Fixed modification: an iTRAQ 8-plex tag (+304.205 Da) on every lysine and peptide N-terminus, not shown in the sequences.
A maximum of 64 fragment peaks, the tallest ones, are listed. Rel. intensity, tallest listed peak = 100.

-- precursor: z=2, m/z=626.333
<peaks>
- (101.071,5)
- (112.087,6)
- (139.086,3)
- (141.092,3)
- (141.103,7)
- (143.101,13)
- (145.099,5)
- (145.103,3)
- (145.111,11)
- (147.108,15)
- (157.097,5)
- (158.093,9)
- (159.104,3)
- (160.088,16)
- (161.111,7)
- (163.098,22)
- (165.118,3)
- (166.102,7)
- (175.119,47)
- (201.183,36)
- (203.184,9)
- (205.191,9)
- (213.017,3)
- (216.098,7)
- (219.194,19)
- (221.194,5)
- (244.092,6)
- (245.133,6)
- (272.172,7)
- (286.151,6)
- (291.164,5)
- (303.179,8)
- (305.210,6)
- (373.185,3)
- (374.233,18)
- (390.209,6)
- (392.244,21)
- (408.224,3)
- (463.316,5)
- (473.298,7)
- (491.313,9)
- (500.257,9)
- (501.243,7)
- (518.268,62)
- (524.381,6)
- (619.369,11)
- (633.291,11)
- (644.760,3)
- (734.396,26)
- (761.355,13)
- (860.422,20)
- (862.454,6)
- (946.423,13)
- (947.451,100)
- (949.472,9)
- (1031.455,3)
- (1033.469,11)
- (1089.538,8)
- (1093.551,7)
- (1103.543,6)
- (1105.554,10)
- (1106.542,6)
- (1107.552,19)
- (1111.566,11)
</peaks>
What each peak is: 101.071 [immonium Q] | 112.087 [immonium R-17] | 158.093 [y1-17] | 175.119 [y1] | 286.151 [y2-17] | 303.179 [y2] | 305.210 [cleaved tag] | 373.185 [y3-17] | 390.209 [y3] | 392.244 [b1] | 463.316 [a2] | 473.298 [b2-18] | 491.313 [b2] | 500.257 [y4-18] | 501.243 [y4-17] | 518.268 [y4] | 619.369 [b3] | 633.291 [y5] | 734.396 [b4] | 761.355 [y6] | 860.422 [y7] | 862.454 [b5]
Matches:
1. SVQDQSQR - 0.99
Formula: C43[13C]7H86N17[15N]O19
Monoisotopic mass: 1250.6522 Da
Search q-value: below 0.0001
Measured neutral mass: 1250.651 Da
Stretches of unproven order: none

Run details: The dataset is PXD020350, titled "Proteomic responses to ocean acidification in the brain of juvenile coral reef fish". The sample analysed here came from Acanthochromis polyacanthus. The study examines how elevated CO2 (short-term, long-term developmental and inter-generational exposure) affects the brain proteome of 5-week-old juvenile spiny damselfish whose parents were either behaviourally sensitive or tolerant to elevated CO2. Pools of three brains per treatment and parental phenotype were labelled with iTRAQ 8-plex, giving two experiments (two family lines) each mixing four CO2 treatments for two parental phenotypes. Proteins were cut into peptides with trypsin. For these measurements the instrument was Q Exactive HF.